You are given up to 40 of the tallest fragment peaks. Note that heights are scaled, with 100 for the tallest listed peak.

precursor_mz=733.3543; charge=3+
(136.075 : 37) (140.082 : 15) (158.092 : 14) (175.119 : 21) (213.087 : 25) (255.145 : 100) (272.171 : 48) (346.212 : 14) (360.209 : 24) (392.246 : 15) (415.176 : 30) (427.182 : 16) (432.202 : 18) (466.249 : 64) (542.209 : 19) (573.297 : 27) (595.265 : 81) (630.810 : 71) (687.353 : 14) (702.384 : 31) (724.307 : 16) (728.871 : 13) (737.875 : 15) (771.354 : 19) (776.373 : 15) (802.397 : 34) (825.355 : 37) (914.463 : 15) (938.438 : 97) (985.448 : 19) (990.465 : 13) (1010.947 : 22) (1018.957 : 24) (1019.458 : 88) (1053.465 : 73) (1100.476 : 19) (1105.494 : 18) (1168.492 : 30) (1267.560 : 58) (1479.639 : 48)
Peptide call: [TMTpro]-SGNRPDVDDITEYC[Carbamidomethyl]PR - very strong, 99%
Mods: a TMTpro tag on the N-terminus and carbamidomethylation on C14
Elemental formula: C85[13C]7H145N25[15N]2O33S
Error: +0.7 ppm
Matched intensity: 80%
Cleavages seen: 12 of 15
Protein: Receptor-interacting serine/threonine-protein kinase 1 (RIPK1, Q13546)
Position in protein: 243-258
Protein's organism: Homo sapiens
Residues the ladder does not order: G2-R4, P5-D6
Identified fragments:
(136.075 : 37) [immonium Y] (140.082 : 15) [unknown] (158.092 : 14) [y1-17] (175.119 : 21) [y1] (213.087 : 25) [internal PD] (255.145 : 100) [y2-17] (272.171 : 48) [y2] (346.212 : 14) [unknown] (360.209 : 24) [b4(2+)] (392.246 : 15) [b1] (415.176 : 30) [y3-17] (427.182 : 16) [internal PDVD] (432.202 : 18) [y3] (466.249 : 64) [b6(2+)] (542.209 : 19) [internal PDVDD] (573.297 : 27) [b8(2+)] (595.265 : 81) [y4] (630.810 : 71) [b9(2+)] (687.353 : 14) [b10(2+)] (702.384 : 31) [b4-17] (724.307 : 16) [y5] (728.871 : 13) [b11-18(2+)] (737.875 : 15) [b11(2+)] (771.354 : 19) [unknown] (776.373 : 15) [unknown] (802.397 : 34) [b12(2+)] (825.355 : 37) [y6] (914.463 : 15) [b6-17] (938.438 : 97) [y7] (985.448 : 19) [unknown] (990.465 : 13) [unknown] (1010.947 : 22) [unknown] (1018.957 : 24) [unknown] (1019.458 : 88) [unknown] (1053.465 : 73) [y8] (1100.476 : 19) [unknown] (1105.494 : 18) [unknown] (1168.492 : 30) [y9] (1267.560 : 58) [y10] (1479.639 : 48) [y12]

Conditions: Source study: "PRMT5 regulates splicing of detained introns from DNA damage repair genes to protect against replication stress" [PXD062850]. Taxonomy: Homo sapiens. Conditions of this sample: material: Merkel cell carcinoma cells. Digestion protease: trypsin. Setup: Orbitrap Eclipse, HCD.